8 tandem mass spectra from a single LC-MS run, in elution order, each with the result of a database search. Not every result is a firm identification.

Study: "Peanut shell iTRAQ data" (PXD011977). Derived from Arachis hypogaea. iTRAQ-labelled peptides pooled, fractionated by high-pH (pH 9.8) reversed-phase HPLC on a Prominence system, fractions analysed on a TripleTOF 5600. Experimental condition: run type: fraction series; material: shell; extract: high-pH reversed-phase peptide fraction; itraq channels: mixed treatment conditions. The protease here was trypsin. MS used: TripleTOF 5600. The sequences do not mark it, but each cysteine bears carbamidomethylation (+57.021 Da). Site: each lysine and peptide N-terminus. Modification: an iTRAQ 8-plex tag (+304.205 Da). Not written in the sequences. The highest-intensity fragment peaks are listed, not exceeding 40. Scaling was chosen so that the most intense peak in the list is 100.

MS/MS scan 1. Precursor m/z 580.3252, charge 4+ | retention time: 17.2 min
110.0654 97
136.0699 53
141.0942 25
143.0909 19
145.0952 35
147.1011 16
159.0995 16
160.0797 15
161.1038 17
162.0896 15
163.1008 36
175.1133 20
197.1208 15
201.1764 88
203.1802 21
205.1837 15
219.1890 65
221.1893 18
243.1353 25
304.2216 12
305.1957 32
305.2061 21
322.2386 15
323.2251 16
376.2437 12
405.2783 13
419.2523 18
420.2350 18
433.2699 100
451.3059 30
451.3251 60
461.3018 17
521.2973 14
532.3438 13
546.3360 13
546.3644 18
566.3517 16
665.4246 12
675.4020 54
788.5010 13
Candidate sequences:
1) QLELIETHQQEVDK 90%
Chemical formula: C87[13C]14H168N26[15N]2O33
Explained intensity: 25%
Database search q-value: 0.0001
Matched peaks:
451.33  y1 +K
566.35  y2 +D
665.42  y3 +V
433.27  b1 +Q
546.36  b2 +L
675.40  b3 +E
788.50  b4 +L
405.28  a1

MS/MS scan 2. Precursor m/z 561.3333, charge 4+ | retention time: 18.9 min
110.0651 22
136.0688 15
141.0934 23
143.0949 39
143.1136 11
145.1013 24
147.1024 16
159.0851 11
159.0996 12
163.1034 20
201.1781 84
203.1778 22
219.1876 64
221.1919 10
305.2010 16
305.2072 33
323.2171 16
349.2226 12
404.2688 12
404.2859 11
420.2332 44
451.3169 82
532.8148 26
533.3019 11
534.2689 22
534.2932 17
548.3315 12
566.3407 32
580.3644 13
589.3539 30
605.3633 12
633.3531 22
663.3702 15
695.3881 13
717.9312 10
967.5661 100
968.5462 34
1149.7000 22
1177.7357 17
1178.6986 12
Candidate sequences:
1) DKDPIISGIEDK 99%
Chemical formula: C78[13C]21H168N23[15N]3O31
Explained intensity: 37%
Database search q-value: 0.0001
Matched peaks:
451.32  y1 +K
566.34  y2 +D
695.39  y3 +E
533.30  y7²⁺
1178.70  y8 +I
420.23  b1 +D
967.57  b3 +KD
532.81  b4²⁺ +P
589.35  b5²⁺ +I
717.93  b8²⁺ +ISG
548.33  y2-H2O

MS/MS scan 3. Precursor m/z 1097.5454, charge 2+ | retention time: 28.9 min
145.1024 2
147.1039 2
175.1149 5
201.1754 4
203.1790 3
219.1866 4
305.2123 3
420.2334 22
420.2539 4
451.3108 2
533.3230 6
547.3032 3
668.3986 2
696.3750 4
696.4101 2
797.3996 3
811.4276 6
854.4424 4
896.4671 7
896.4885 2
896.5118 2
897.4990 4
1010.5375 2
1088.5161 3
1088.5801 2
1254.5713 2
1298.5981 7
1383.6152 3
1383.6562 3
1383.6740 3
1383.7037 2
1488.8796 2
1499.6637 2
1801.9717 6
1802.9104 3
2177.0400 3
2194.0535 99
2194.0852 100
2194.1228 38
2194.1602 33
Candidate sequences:
1) DIYDENEDVSYSWVR 90%
Chemical formula: C90[13C]7H140N23[15N]O34
Explained intensity: 15%
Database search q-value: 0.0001
Matched peaks:
547.30  y4
797.40  y6 +SY
896.47  y7 +V
1254.57  y10 +NED
1383.62  y11 +E
420.23  b1 +D
533.32  b2 +I
696.38  b3 +Y
811.43  b4 +D
668.40  a3
1088.52  p-H2O²⁺
305.21  tag ion

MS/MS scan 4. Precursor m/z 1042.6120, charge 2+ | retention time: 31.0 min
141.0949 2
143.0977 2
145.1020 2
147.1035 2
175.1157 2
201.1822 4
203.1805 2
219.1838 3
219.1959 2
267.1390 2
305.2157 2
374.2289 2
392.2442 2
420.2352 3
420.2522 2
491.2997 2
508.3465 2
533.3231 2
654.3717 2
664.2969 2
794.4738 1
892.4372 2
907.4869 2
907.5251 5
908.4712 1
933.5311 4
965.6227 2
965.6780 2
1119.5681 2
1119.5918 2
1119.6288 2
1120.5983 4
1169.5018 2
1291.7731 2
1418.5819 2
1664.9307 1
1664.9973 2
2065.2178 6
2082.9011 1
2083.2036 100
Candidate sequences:
1) DIKPDNFLMGLGR 80%
2) DLKPDNFLMGLGR 10%
The I/L forms fit the peaks equally well.
Matched peaks, assuming the first:
175.12  y1 +R
907.49  y8
1119.57  y10 +PD
1664.93  y12 +IK
420.24  b1 +D
533.32  b2 +I
965.62  b3 +K
392.24  a1

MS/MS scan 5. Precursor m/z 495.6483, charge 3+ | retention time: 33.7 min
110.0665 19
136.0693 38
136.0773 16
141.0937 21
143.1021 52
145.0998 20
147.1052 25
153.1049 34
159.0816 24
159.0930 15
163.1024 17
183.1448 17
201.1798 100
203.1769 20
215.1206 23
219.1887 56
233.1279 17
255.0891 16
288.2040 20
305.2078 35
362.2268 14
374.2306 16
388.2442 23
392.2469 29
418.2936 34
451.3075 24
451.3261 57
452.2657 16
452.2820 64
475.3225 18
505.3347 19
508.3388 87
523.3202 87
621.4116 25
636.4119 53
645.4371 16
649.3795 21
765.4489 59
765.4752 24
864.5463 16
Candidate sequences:
1) FALEVLGK 99%
Chemical formula: C56[13C]14H117N15[15N]2O17
Explained intensity: 33%
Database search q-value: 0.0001
Matched peaks:
451.33  y1 +K
508.34  y2 +G
621.41  y3 +L
452.28  b1 +F
523.32  b2 +A
636.41  b3 +L
765.45  b4 +E

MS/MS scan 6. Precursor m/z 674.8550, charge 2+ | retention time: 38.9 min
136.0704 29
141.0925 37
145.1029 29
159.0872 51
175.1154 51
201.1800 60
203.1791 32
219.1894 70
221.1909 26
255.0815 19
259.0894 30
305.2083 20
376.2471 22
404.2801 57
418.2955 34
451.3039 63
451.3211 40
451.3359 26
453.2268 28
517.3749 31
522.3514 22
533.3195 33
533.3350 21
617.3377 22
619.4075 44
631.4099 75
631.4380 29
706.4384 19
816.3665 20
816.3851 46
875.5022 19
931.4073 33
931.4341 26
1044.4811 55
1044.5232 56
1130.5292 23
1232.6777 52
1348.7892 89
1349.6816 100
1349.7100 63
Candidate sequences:
1) IDFSEFMR 90%
Chemical formula: C54[13C]7H93N14[15N]O17S
Explained intensity: 9%
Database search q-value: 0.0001
Matched peaks:
453.23  y3 +FMR
816.37  y6 +FSE
931.41  y7 +D
418.30  b1 +I
533.32  b2 +D

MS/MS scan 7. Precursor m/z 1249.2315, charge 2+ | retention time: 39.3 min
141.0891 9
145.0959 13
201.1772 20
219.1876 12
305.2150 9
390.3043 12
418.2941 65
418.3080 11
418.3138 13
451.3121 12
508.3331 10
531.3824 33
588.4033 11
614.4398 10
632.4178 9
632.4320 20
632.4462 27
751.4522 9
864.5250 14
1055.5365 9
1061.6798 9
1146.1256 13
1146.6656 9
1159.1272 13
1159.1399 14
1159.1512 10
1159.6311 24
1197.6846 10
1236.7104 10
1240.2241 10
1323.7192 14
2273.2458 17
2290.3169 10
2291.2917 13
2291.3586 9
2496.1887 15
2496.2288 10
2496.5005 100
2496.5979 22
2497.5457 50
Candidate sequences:
1) ILTPQGFISGSVEINEGK 90%
Chemical formula: C98[13C]14H185N27[15N]2O34
Explained intensity: 28%
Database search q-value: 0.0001
Matched peaks:
451.31  y1 +K
508.33  y2 +G
864.53  y5 +INE
1323.72  y10
418.29  b1 +I
531.38  b2 +L
632.43  b3 +T
390.30  a1
1240.22  p-H2O²⁺
305.22  tag ion

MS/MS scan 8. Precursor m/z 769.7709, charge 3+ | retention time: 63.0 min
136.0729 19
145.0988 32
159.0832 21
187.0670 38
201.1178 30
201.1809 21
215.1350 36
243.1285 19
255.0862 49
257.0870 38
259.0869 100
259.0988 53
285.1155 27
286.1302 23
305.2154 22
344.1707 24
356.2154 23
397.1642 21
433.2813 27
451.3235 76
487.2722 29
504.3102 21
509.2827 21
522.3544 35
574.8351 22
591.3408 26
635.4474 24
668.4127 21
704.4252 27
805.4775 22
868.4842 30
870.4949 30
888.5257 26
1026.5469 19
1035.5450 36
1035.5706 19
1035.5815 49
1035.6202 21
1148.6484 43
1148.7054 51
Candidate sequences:
1) QASITTELIEIISGASALEG 90%
Chemical formula: C93[13C]7H171N24[15N]O36
Explained intensity: 14%
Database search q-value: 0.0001
Matched peaks:
504.31  b2 +QA
591.34  b3 +S
704.43  b4 +I
805.48  b5 +T
1035.57  b7 +TE
1148.65  b8 +L
305.22  tag ion